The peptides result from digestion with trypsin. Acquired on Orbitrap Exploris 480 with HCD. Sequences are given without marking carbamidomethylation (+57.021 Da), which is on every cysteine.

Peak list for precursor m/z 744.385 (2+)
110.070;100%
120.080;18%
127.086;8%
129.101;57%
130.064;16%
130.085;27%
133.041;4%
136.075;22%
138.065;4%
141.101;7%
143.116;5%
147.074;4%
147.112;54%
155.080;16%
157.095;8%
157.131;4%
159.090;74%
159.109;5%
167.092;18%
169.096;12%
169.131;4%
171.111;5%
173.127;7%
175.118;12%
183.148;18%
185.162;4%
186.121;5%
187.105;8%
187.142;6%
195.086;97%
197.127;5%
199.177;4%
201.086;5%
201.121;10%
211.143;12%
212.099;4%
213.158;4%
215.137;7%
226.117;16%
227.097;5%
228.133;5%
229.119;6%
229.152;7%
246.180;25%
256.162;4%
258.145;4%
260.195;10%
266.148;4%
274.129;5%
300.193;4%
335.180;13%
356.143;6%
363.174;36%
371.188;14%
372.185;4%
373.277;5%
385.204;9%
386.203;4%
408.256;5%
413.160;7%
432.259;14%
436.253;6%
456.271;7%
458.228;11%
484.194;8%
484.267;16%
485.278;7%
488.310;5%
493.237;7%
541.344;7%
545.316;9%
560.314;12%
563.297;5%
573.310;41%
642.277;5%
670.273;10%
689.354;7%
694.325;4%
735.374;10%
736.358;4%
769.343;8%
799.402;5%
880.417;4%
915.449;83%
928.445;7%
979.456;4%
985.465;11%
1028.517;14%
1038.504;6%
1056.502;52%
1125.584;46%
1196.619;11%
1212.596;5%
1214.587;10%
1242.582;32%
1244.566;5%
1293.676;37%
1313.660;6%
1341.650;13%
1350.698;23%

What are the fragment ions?
110.07 imm. H, 127.09 internal GP-CO, 129.10 y1-H2O, 130.09 y1-NH3, 141.10 internal PA-CO, 147.11 y1, 155.08 internal GP, 159.09 imm. W, 167.09 a2, 169.10 internal PA, 183.15 internal PI-CO, 195.09 b2, 211.14 internal PI, 226.12 internal GPA, 229.15 y2-NH3, 246.18 y2, 266.15 internal PAP, 274.13 b3-H2O, 335.18 a4, 356.14 internal PEE, 363.17 b4, 413.16 internal PEEG, 432.26 y3, 458.23 y8^2, 493.24 b10^2, 545.32 a6, 560.31 y5, 563.30 y10^2, 573.31 b6, 670.27 internal PEEGAW, 689.35 y6, 735.37 p-H2O^2, 799.40 b8, 915.45 y8, 928.45 b9, 985.47 b10, 1056.50 b11, 1125.58 y10, 1196.62 y11, 1214.59 a12, 1242.58 b12, 1293.68 y12, 1313.66 a13, 1341.65 b13, 1350.70 y13

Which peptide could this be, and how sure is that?
HGPAPIPEEGAWVK
Estimated probability: 99%

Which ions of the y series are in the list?
y1, y2, y3, y5, y6, y8, y10, y11, y12 and y13.